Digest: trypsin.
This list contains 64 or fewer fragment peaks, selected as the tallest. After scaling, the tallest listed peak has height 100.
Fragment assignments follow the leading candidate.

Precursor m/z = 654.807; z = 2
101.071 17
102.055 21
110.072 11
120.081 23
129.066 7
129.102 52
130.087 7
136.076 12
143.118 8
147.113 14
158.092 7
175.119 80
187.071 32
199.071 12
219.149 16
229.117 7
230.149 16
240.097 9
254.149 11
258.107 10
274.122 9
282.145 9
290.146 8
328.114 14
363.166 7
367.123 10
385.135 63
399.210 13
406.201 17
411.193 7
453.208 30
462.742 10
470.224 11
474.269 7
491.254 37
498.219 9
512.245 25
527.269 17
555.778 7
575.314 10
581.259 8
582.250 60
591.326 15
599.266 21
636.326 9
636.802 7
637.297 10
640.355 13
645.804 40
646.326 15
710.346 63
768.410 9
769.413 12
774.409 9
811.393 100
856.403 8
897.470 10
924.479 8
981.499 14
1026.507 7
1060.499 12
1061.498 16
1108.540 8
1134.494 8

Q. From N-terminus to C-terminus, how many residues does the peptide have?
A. It contains 11 residues.

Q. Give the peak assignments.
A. 101.071 imm(Q), 102.055 imm(E), 136.076 imm(Y), 158.092 y1-NH3, 175.119 y1, 187.071 internal EG, 199.071 b2, 230.149 internal TK, 290.146 y2, 328.114 b3, 367.123 b4-H2O, 385.135 b4, 406.201 y6++, 453.208 y3, 462.742 y7++, 470.224 a5, 491.254 y8++, 498.219 b5, 555.778 y9++, 581.259 b6-H2O, 582.250 y4, 599.266 b6, 645.804 prec-H2O++, 710.346 y5, 811.393 y6, 856.403 b8, 924.479 y7, 981.499 y8, 1134.494 b10

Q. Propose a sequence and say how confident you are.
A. (pyro)-QSEGLTKEYDR 99%

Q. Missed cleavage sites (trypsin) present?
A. The missed-cleavage count is 1, with no cut after K7.

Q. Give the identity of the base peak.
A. Peak at m/z 811.393, assigned y6: the last 6 residues (TKEYDR), charge 1+.